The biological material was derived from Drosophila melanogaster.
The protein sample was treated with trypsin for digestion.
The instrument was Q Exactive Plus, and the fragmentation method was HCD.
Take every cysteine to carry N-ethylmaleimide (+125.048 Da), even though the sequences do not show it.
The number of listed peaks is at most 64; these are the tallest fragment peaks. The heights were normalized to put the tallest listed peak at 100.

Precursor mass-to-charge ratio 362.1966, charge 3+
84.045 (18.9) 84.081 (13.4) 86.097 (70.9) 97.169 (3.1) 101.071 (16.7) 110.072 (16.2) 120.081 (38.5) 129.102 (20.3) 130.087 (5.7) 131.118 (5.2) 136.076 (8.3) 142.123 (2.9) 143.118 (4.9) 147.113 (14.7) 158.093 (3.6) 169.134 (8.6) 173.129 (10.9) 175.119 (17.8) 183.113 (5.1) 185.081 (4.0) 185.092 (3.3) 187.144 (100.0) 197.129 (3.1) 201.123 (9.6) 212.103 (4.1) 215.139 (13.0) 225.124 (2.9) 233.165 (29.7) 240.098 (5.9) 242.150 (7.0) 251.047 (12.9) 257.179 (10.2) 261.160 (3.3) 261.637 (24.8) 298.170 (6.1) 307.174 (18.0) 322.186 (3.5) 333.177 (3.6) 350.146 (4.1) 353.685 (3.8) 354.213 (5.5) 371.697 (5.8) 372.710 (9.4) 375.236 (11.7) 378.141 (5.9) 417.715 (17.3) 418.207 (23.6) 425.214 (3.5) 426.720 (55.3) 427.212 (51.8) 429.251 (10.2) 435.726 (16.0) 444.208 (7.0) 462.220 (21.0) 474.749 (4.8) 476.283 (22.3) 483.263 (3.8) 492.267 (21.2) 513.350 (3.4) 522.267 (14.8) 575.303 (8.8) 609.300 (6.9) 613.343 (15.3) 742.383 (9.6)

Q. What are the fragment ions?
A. y1 at 175.119, y3 at 375.236, y4 at 476.283, y5 at 613.343, y5^2 at 307.174, y6 at 742.383, y6^2 at 371.697, y7^2 at 435.726, y8^2 at 492.267, b2 at 215.139, b5 at 609.300, y1-NH3 at 158.093, y5-H2O^2 at 298.170, y7-H2O^2 at 426.720, y7-NH3^2 at 427.212, y8-H2O^2 at 483.263, b2-H2O at 197.129, a2 at 187.144, int(SI-CO) at 173.129, int(SI-H2O) at 183.113, int(SI) at 201.123, int(LQ) at 242.150, E-H2O immonium at 84.045, L/I immonium at 86.097, Q immonium at 101.071, H immonium at 110.072

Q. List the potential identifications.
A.
- TLQEHTSIR, high, 99%

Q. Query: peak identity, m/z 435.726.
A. The peak at m/z 435.726 is y7^2: the last 7 residues (QEHTSIR), charge 2+.

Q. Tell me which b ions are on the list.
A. b2 and b5.

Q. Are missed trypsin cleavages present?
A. None were missed.

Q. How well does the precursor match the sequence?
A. That is an error of +0.6 ppm, since the calculated m/z is 362.1964.